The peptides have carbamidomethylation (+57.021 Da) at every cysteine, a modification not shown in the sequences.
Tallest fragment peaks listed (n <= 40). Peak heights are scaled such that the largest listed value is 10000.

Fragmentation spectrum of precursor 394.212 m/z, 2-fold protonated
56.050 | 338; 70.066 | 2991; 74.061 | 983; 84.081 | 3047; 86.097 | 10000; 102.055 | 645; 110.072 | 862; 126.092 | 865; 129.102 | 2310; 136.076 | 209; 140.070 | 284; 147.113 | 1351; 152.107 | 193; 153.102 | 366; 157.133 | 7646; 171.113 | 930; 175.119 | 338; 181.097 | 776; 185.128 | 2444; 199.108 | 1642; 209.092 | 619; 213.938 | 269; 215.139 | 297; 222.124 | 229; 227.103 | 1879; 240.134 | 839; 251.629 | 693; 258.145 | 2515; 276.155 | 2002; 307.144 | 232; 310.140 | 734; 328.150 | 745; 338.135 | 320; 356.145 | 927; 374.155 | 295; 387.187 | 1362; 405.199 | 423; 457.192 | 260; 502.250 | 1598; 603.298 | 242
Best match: ALTPEEK
Conf.: very high
Competing matches: nothing close
Modifications: none | Molecular formula: C34H58N8O13 | Theoretical neutral mass: 786.4123 Da | Share of listed intensity explained: 90% | Bonds covered: 5 of 6 | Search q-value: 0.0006 | Protein match: Non-histone chromosomal protein 6A (NHP6A, P11632) | Organism: Saccharomyces cerevisiae | Measured neutral mass: 786.409 Da | Residues the ladder does not order: A1-L2
Peak assignments:
* 86.097 = L/I immonium
* 157.133 = a(2)
* 84.081 = K-NH3 immonium
* 70.066 = P immonium
* 258.145 = y(2)-H2O
* 185.128 = b(2)
* 129.102 = y(1)-H2O
* 276.155 = y(2)
* 227.103 = int. PE
* 199.108 = int. TP
* 502.250 = y(4)
* 387.187 = y(3)-H2O
* 147.113 = y(1)
* 74.061 = T immonium
* 171.113 = int. TP-CO
* 356.145 = int. PEE
* 181.097 = int. TP-H2O
* 328.150 = int. TPE
* 310.140 = int. TPE-H2O
* 251.629 = y(4)^2+
* 102.055 = E immonium
* 209.092 = int. PE-H2O
* 405.199 = y(3)
* 338.135 = int. PEE-H2O
* 215.139 = int. LT
* 457.192 = int. TPEE
* 603.298 = y(5)

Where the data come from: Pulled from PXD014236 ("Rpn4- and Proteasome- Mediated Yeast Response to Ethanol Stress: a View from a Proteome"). Sample: Saccharomyces cerevisiae. Sample details: medium: YPD. Digest: trypsin. The measurements were made on Q Exactive HF.